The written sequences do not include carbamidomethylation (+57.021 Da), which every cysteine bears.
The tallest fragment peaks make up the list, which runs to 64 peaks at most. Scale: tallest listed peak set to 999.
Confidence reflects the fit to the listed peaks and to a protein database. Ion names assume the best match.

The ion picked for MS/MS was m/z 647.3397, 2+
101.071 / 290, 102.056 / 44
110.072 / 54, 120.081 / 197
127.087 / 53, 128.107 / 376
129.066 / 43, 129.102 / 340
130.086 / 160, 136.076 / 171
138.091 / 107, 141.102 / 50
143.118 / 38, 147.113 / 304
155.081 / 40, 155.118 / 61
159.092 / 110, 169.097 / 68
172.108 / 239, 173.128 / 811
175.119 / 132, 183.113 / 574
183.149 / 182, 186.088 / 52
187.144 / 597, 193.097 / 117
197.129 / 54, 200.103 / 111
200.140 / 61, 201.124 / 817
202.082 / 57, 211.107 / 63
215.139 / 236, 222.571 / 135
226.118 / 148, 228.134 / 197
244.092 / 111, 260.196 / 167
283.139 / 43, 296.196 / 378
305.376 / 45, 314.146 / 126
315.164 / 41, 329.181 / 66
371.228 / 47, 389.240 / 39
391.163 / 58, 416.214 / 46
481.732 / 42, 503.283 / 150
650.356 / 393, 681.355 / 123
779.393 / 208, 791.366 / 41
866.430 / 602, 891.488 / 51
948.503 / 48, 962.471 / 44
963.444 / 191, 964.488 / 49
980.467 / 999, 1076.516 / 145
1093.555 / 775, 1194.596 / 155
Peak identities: 147.113 = y1 +K; 260.196 = y2 +L; 389.240 = y3 +E; 503.283 = y4 +N; 650.356 = y5 +F; 779.393 = y6 +E; 866.430 = y7 +S; 980.467 = y8 +N; 1093.555 = y9 +L; 1194.596 = y10 +T; 201.124 = b2 +VT; 129.102 = y1-H2O; 130.086 = y1-NH3; 371.228 = y3-H2O; 963.444 = y8-NH3; 481.732 = y8-H2O++; 1076.516 = y9-NH3; 183.113 = b2-H2O; 296.196 = b3-H2O; 173.128 = a2; 187.144 = internal-TL-CO; 197.129 = internal-TL-H2O; 200.140 = internal-LN-CO; 202.082 = internal-NS; 215.139 = internal-TL; 228.134 = internal-LN; 244.092 = internal-NE; 315.164 = internal-LNS; 329.181 = internal-TLN; 391.163 = internal-EFN; 416.214 = internal-TLNS; 102.056 = imm E; 120.081 = imm F
Best hit: VTLNSEFNELK
Conf.: secure
Mods: none
Chemical formula: C57H92N14O20
Monoisotopic mass: 1292.6612 Da
Precursor mass error: +2.8 ppm
Explained intensity: 74%
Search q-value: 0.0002
From protein: Eukaryotic translation initiation factor 2 subunit gamma (BJF96_g4736, A0A2J8CYL5)
Organism: Verticillium dahliae
Order not shown by the fragments: none

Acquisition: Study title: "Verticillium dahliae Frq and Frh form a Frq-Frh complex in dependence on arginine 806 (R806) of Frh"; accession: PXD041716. Biological source: Verticillium dahliae JR2. Experimental condition: strain: JR2; material: mycelium; medium: simulated xylem medium; time: 2 days; extract: GFP pull-down eluate. Proteins were cut into peptides with trypsin. The instrument was Q Exactive HF. Processing: isotope clusters collapsed and converted to charge 1; other peaks left as measured.